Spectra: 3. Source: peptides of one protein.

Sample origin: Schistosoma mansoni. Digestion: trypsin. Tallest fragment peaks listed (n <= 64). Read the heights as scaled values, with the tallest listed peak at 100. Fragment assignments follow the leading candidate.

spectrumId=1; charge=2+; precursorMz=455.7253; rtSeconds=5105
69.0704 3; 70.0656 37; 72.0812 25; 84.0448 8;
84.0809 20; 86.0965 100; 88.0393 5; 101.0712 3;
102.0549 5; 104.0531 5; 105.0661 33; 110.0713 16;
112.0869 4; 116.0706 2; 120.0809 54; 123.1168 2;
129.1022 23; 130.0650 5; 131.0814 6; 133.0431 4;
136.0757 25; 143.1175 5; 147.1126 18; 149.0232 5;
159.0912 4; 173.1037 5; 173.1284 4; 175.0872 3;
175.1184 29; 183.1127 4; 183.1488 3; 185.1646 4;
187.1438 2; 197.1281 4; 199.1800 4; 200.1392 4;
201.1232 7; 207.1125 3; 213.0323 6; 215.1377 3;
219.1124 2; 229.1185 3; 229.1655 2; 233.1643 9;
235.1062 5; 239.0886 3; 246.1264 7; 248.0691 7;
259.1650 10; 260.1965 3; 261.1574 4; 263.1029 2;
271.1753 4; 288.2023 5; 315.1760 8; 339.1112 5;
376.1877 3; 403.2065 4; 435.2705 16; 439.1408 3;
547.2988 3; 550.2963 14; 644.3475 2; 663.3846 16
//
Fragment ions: 86.0965 (Imm-L/I) | 120.0809 (Imm-F) | 175.1184 (y1) | 435.2705 (y3) | 663.3846 (y5) | 550.2963 (y4) | 248.0691 (b2) | 88.0393 (Imm-D) | 288.2023 (y2) | 271.1753 (y2-NH3) | 133.0431 (Imm-C(cam)) | 403.2065 (y6-H2O^2+) | 112.0869 (Imm-R-NH3) | 376.1877 (int. LDF)
ID: SC(+57.02)LDFLR
Match confidence: 99%

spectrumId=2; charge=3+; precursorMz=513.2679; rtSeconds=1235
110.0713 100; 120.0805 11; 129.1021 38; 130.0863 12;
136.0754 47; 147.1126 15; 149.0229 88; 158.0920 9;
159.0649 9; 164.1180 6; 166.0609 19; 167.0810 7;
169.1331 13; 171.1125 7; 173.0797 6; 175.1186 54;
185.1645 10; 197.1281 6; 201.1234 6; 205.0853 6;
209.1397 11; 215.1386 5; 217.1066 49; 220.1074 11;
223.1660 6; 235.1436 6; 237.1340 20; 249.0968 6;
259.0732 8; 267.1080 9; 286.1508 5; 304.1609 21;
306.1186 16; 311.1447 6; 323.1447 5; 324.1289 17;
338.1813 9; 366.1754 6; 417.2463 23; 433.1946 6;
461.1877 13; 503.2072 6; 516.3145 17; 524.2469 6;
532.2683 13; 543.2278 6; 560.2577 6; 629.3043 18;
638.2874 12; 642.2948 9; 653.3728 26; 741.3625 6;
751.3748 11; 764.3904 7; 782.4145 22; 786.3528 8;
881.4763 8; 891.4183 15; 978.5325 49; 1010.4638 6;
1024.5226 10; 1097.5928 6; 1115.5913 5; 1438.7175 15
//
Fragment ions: 110.0713 (Imm-H) | 175.1186 (y1) | 978.5325 (y8) | 653.3728 (y5) | 417.2463 (y3) | 782.4145 (y6) | 304.1609 (y2) | 237.1340 (b2) | 324.1289 (int. HGE) | 516.3145 (y4) | 306.1186 (int. HGE-H2O) | 1438.7175 (y12) | 461.1877 (int. HGEH) | 209.1397 (a2) | 158.0920 (y1-NH3) | 881.4763 (y7) | 366.1754 (int. VEH) | 560.2577 (b5) | 1097.5928 (y9-H2O) | 1115.5913 (y9) | 286.1508 (y2-H2O)
ID: VHGEHPVEHVIER
Match confidence: 99%

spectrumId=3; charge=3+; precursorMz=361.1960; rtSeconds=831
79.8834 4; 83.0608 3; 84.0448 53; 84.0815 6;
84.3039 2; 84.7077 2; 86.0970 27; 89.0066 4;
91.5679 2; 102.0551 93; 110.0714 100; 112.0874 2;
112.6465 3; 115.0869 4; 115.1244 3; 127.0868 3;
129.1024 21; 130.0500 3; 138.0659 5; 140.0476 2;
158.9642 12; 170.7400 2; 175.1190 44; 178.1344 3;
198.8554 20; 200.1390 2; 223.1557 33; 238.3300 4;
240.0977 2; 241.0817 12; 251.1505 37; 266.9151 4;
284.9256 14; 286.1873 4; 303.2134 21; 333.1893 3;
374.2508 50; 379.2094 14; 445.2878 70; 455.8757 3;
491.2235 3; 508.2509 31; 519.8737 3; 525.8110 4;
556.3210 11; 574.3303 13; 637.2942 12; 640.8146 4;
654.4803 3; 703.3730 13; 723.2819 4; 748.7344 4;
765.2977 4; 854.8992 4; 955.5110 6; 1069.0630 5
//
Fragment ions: 110.0714 (Imm-H) | 102.0551 (Imm-E) | 445.2878 (y4) | 84.0448 (Imm-E-H2O) | 374.2508 (y3) | 175.1190 (y1) | 251.1505 (b2) | 223.1557 (a2) | 508.2509 (b4) | 86.0970 (Imm-L/I) | 303.2134 (y2) | 379.2094 (b3) | 703.3730 (y6) | 574.3303 (y5) | 637.2942 (b5) | 556.3210 (y5-H2O) | 84.0815 (Imm-K-NH3) | 286.1873 (y2-NH3) | 491.2235 (b4-NH3) | 200.1390 (int. AK) | 112.0874 (Imm-R-NH3)
ID: HIQEEAAKR
Match confidence: 99%

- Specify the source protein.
  threonine--tRNA ligase (A0A5K4F761).

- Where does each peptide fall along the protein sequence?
  HIQEEAAKR (284-292), SCLDFLR (449-455), VHGEHPVEHVIER (697-709).

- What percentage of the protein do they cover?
  covered=29; length=725 residues; coverage=4%